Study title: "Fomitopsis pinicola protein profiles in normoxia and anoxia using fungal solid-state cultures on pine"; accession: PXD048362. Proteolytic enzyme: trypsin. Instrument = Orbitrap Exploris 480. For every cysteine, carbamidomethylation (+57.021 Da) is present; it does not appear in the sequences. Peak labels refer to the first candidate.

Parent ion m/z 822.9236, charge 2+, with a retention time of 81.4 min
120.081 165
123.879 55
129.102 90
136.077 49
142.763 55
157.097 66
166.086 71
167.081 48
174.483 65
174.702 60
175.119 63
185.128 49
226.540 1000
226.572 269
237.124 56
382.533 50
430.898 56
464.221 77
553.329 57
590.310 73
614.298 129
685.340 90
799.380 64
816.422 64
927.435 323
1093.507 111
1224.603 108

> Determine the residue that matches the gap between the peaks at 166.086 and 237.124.
The residue mass of alanine (A) is 71.037, which matches the gap of 71.038.

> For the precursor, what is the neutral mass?
In daltons, 1643.833, from (m/z − 1.00728) × 2.

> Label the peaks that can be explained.
166.09 y1 +F | 237.12 y2 +A | 614.30 b5 | 685.34 b6 +A | 799.38 b7 +N | 927.44 b8 +Q | 464.22 b8^2+ | 1224.60 b11 +PSL | 1093.51 b10-H2O | 120.08 imm(F)

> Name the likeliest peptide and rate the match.
HFETVANQPSLIAAF
Certainty: 0.99

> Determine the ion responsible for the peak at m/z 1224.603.
m/z 1224.603 is b11: the first 11 residues (HFETVANQPSL), charge 1+.

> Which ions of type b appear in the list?
b5, b6, b7, b8 and b11.